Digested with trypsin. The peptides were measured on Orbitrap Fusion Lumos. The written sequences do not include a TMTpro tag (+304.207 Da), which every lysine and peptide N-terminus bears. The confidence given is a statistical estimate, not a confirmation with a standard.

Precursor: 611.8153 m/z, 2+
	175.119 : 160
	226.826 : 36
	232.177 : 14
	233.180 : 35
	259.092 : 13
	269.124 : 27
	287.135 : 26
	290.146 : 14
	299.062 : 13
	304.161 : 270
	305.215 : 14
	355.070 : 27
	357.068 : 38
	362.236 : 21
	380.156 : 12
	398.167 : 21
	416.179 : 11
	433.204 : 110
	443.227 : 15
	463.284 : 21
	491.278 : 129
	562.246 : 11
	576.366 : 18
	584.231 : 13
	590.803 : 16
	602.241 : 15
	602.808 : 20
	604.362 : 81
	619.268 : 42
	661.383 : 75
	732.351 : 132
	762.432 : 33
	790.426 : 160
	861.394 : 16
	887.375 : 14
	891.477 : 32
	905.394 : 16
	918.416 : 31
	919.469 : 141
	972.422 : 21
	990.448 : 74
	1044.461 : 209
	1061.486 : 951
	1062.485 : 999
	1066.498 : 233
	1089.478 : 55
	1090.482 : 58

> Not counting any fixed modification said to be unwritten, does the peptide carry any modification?
Negative.

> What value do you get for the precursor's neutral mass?
1221.616 Da, found by subtracting 1.00728 from the m/z and multiplying the difference by 2.

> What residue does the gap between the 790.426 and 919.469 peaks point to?
The gap comes to 129.043. The residue that fits is glutamate (E), residue mass 129.043.

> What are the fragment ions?
175.119 y1
287.135 y2-NH3
304.161 y2
305.215 cleaved tag
362.236 b1
416.179 y3-NH3
433.204 y3
463.284 a2
491.278 b2
562.246 y4
576.366 a3
602.241 y5-NH3
602.808 prec-H2O 2+
604.362 b3
619.268 y5
661.383 b4
732.351 y6
762.432 a5
790.426 b5
861.394 y7
891.477 a6
919.469 b6

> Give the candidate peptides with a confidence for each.
GEIGEEER [99%]